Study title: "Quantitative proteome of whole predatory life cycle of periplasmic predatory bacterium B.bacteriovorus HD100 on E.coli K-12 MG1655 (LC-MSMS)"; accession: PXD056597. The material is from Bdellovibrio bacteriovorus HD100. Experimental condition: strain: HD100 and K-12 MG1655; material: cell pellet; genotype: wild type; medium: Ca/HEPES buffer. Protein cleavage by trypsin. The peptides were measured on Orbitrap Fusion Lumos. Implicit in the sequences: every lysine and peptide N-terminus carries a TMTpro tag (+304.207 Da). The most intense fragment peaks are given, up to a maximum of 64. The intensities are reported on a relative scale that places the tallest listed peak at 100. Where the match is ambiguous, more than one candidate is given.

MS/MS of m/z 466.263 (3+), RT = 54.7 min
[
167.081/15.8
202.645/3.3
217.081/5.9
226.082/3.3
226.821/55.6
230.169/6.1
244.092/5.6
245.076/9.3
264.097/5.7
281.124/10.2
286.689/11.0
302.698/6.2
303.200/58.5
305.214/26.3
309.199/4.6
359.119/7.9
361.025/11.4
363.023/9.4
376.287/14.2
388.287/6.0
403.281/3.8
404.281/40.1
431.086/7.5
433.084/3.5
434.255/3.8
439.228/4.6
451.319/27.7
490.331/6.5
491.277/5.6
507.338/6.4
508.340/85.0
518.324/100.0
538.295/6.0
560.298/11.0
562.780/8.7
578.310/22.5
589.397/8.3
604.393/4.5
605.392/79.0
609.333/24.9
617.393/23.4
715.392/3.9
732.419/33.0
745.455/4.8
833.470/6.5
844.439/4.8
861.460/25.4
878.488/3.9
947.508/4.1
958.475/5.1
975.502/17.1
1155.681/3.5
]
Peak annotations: 439.228 is y3, 538.295 is y4, 609.333 is y5, 434.255 is b1, 491.277 is b2, 578.310 is b3, 560.298 is b3-H2O, 305.214 is tag ion
Ranked matches:
* EGSPIAVYTR [90%]
Mods: only the fixed ones
Calculated mass: 1395.7683 Da
Cleavages seen: 6 of 9
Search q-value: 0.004
Source protein: Ferrochelatase (hemH, Q6MHT3)
Likely co-fragmented peptide: VNVDENPSVPGK [z=4] - 451.319 is y1, 508.340 is y2, 518.324 is b2, 605.392 is y3, 617.393 is b3, 732.419 is b4, 861.460 is b5, 975.502 is b6